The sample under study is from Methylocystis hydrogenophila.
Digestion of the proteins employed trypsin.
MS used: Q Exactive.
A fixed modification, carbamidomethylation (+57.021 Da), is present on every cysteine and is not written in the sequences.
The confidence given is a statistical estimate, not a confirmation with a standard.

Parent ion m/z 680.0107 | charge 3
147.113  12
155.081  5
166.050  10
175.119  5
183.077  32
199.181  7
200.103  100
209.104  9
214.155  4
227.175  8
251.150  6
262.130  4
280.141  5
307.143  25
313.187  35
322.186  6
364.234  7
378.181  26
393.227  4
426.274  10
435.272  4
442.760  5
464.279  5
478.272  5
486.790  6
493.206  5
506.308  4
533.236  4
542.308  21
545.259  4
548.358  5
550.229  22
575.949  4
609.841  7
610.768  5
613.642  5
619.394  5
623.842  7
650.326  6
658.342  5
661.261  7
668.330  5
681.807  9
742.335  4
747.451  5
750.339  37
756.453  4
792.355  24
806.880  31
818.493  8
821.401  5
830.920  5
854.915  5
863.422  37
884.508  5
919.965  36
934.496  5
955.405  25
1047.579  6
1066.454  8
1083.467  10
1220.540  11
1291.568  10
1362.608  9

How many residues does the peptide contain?
The peptide is 18 residues long.

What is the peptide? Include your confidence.
AQILLHAAHQYIEGDACK (0.99)

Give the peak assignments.
200.103 → b2+
750.339 → y13++
863.422 → y15++
919.965 → y16++
313.187 → b3+
183.077 → b2-NH3+
806.880 → y14++
378.181 → y3+
307.143 → y2+
792.355 → y7+
550.229 → y5+
542.308 → b10++
147.113 → y1+
1220.540 → y10+
426.274 → b4+
1083.467 → y9+
1291.568 → y11+
681.807 → y12++
1362.608 → y12+
209.104 → int. HA
818.493 → b8+
1066.454 → y9-NH3+
227.175 → int. IL
199.181 → int. IL-CO
623.842 → b11++
364.234 → int. LLH
661.261 → y6-H2O+
322.186 → int. LHA
251.150 → int. LH
610.768 → y10++
478.272 → b9++
280.141 → int. HAA
747.451 → b7+
854.915 → y15-NH3++
830.920 → b15++
493.206 → y4+
613.642 → y16+++
435.272 → int. LLHA
533.236 → y9-H2O++
393.227 → int. LHAA
575.949 → y15+++